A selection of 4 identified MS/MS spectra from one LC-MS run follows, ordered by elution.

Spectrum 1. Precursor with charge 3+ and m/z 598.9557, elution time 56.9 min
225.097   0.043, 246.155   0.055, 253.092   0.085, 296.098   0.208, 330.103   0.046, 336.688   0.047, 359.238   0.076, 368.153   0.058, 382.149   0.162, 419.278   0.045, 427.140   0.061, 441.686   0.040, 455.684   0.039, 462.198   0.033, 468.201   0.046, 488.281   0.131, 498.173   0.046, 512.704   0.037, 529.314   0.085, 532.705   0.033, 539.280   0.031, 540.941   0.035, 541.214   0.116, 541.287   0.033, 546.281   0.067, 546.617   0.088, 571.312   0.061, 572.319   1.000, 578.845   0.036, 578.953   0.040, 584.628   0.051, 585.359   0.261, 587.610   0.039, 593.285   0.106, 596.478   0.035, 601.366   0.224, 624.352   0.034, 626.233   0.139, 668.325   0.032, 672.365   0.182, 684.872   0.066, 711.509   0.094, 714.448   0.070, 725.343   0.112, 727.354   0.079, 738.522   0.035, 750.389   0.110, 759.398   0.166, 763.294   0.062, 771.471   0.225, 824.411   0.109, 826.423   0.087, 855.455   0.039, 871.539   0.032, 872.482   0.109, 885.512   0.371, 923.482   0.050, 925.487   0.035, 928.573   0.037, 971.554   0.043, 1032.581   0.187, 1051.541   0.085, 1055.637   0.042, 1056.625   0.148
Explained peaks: 246.155 is y2 +AR; 359.238 is y3 +I; 488.281 is y4 +E; 601.366 is y5 +L; 714.448 is y6 +L; 771.471 is y7 +G; 885.512 is y8 +N; 1032.581 is y9 +F; 684.872 is y12^2 +AQH; 750.389 is y13^2 +M; 546.281 is y14^3 +H; 296.098 is b2 +[Carbamyl]-DH; 427.140 is b3 +M; 498.173 is b4 +A; 626.233 is b5 +Q; 763.294 is b6 +H; 382.149 is b6^2; 455.684 is b7^2 +F; 512.704 is b8^2 +N; 541.214 is b9^2 +G; 532.705 is b9-17^2; 593.285 is p-17^3; 468.201 is int(HMAQ); 546.617 is y14^3 13C
Top candidate: [Carbamyl]-DHMAQHFNGLLEIAR
Assignment confidence: fairly confident, 90%

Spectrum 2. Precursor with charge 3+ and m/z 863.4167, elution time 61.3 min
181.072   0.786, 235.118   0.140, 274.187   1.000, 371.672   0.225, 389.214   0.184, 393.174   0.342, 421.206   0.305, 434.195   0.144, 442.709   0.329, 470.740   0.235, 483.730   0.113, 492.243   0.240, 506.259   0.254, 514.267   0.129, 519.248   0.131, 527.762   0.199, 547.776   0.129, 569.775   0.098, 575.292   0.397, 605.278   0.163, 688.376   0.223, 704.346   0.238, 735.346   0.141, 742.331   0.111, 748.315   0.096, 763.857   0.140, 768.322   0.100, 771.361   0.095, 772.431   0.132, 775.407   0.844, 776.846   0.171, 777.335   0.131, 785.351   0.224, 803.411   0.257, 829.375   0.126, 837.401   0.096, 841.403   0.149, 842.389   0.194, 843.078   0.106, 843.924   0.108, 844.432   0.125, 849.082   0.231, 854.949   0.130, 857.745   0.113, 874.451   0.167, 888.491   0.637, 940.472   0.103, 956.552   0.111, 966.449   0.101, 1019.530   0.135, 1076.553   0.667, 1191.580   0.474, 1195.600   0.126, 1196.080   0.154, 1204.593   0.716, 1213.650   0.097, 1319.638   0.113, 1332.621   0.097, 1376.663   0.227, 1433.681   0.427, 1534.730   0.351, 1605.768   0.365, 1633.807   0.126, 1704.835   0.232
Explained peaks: 274.187 is y2 +VR; 389.214 is y3 +D; 575.292 is y4 +W; 688.376 is y5 +I; 775.407 is y6 +S; 888.491 is y7 +L; 1019.530 is y8 +M; 1076.553 is y9 +G; 1191.580 is y10 +D; 1319.638 is y11 +Q; 1376.663 is y12 +G; 1433.681 is y13 +G; 1534.730 is y14 +T; 1605.768 is y15 +A; 1704.835 is y16 +V; 1204.593 is y22^2; 181.072 is b1 +[Carbamyl]-H; 393.174 is b6^2; 442.709 is b7^2 +V; 492.243 is b8^2 +V; 527.762 is b9^2 +A; 1196.080 is y22-17^2; 768.322 is b6-17; 434.195 is b7-17^2; 966.449 is b8-17; 483.730 is b8-17^2; 519.248 is b9-17^2; 569.775 is b10-17^2; 776.846 is b15-17^2; 857.745 is p-17^3; 514.267 is int(IWDV); 605.278 is int(PNQQH); 704.346 is int(PNQQHV)
Top candidate: [Carbamyl]-HPNQQHVVATGGQDGMLSIWDVR
Assignment confidence: confident, 99%

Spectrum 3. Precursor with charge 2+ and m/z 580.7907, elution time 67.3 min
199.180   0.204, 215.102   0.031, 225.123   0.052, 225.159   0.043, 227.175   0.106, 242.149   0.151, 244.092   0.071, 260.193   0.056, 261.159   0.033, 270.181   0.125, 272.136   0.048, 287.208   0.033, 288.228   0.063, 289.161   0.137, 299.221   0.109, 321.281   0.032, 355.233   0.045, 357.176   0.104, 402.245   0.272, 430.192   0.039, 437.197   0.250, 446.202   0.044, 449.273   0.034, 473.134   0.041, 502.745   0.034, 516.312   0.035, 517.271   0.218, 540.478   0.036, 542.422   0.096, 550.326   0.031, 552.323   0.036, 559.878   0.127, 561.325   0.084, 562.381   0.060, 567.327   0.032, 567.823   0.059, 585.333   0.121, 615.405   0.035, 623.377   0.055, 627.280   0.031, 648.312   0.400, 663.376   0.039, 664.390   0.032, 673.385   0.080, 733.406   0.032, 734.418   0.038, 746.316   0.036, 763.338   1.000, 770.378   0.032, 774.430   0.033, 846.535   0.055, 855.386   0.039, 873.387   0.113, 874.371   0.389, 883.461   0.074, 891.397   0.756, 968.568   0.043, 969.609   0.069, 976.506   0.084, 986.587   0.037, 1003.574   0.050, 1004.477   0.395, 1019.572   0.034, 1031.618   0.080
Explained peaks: 289.161 is y2 +NR; 402.245 is y3 +I; 517.271 is y4 +D; 648.312 is y5 +M; 763.338 is y6 +D; 891.397 is y7 +Q; 446.202 is y7^2; 1004.477 is y8 +L; 502.745 is y8^2; 270.181 is b2 +[Carbamyl]-LL; 272.136 is y2-17; 746.316 is y6-17; 873.387 is y7-18; 874.371 is y7-17; 437.197 is y7-18^2; 627.280 is b5-17; 855.386 is b7-17; 242.149 is int(LQ); 244.092 is int(QD); 357.176 is int(LQD)
Top candidate: [Carbamyl]-LLQDMDINR
Assignment confidence: confident, 99%

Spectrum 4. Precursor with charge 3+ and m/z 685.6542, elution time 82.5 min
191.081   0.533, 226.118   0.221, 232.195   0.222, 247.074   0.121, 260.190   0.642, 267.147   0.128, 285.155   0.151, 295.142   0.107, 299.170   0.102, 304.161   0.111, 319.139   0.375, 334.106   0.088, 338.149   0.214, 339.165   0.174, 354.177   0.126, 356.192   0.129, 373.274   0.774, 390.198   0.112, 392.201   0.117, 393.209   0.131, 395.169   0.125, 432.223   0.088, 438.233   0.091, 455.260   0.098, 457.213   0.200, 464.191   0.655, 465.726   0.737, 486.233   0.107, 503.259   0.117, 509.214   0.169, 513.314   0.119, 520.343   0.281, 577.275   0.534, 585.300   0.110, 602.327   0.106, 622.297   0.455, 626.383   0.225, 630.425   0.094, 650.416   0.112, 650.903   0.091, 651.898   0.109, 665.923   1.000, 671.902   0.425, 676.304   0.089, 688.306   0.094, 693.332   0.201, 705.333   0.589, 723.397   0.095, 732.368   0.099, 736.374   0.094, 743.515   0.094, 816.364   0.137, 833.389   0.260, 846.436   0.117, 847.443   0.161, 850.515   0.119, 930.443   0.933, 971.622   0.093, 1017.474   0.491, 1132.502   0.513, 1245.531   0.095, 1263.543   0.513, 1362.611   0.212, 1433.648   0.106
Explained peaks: 304.161 is y2 +ER; 464.191 is y3 +C[Carbamidomethyl]; 577.275 is y4 +I; 705.333 is y5 +Q; 833.389 is y6 +Q; 930.443 is y7 +P; 465.726 is y7^2; 1017.474 is y8 +S; 1132.502 is y9 +D; 1263.543 is y10 +M; 1362.611 is y11 +V; 1433.648 is y12 +A; 191.081 is b1 +[Carbamyl]-F; 338.149 is b2 +F; 395.169 is b3 +G; 509.214 is b4 +N; 622.297 is b5 +L; 693.332 is b6 +A; 688.306 is y5-17; 816.364 is y6-17; 457.213 is y7-17^2; 1245.531 is y10-18; 676.304 is b6-17; 226.118 is int(PQ); 247.074 is int(MD); 285.155 is int(GNL); 299.170 is int(NLA); 319.139 is int(FGN); 334.106 is int(MDS); 354.177 is int(PQQ); 356.192 is int(GNLA); 432.223 is int(FGNL)
Top candidate: [Carbamyl]-FFGNLAVMDSPQQIC[Carbamidomethyl]ER
Assignment confidence: confident, 99%

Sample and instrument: The biological source of the sample is Homo sapiens. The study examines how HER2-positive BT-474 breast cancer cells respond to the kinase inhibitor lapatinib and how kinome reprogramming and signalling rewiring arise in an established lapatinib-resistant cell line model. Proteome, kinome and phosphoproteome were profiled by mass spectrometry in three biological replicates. Proteolysis was carried out with trypsin. Fragmentation used: HCD.